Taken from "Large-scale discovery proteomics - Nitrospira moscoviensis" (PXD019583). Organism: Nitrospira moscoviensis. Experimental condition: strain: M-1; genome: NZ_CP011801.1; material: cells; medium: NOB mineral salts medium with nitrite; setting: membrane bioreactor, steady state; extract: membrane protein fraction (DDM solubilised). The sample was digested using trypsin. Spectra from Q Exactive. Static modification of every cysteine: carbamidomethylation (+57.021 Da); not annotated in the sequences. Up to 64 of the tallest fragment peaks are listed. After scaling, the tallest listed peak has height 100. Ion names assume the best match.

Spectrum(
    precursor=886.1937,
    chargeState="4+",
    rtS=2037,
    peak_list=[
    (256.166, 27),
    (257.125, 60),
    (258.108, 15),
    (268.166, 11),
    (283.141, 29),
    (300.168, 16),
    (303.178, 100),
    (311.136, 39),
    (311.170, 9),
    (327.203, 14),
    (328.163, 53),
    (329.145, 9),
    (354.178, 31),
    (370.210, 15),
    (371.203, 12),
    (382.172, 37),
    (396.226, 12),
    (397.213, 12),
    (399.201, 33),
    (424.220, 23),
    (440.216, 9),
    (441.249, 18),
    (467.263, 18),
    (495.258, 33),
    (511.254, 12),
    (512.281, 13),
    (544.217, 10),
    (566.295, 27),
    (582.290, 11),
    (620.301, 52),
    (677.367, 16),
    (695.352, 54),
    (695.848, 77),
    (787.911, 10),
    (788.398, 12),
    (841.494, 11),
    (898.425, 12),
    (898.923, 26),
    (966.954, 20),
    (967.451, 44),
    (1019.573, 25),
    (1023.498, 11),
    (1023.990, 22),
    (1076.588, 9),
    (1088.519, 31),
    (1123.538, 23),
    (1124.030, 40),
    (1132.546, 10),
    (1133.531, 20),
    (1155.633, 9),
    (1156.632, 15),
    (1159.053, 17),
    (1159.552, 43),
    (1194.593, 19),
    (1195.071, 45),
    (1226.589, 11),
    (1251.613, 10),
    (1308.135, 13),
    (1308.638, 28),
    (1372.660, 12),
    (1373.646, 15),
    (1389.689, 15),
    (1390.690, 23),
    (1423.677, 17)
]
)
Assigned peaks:
303.178 y3
620.301 y6
1133.531 y11
1390.690 y13
695.848 y13^2
898.923 y17^2
967.451 y18^2
1023.990 y19^2
1088.519 y20^2
1124.030 y21^2
1159.552 y22^2
1195.071 y23^2
1251.613 y24^2
1308.638 y26^2
1423.677 y28^2
257.125 b3
328.163 b4
399.201 b5
512.281 b6
1372.660 y13-H2O
1373.646 y13-NH3
311.136 b4-NH3
382.172 b5-NH3
495.258 b6-NH3
566.295 b7-NH3
1023.498 b12-NH3
300.168 a4
371.203 a5
256.166 int. AAL
327.203 int. AALA
370.210 int. NAAL
Putative IDs:
1. AANAALALTEGGLAAAEIHGYADTRPVMAN[Deamidated]TTDAGR (prob. 0.85)
2. anything else (prob. 0.15)
Chemical formula: C149H241N45O53S
Calculated monoisotopic mass: 3540.7267 Da
Error: +5.4 ppm
Intensity explained: 65%
Backbone bonds with an ion: 18 of 35
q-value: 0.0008
Species: Nitrospira moscoviensis
Residues the ladder does not order: A1-N3, A7-L8, T9-E10, G20-D23, T24-R25, P26-N30, T31-D33, A34-R36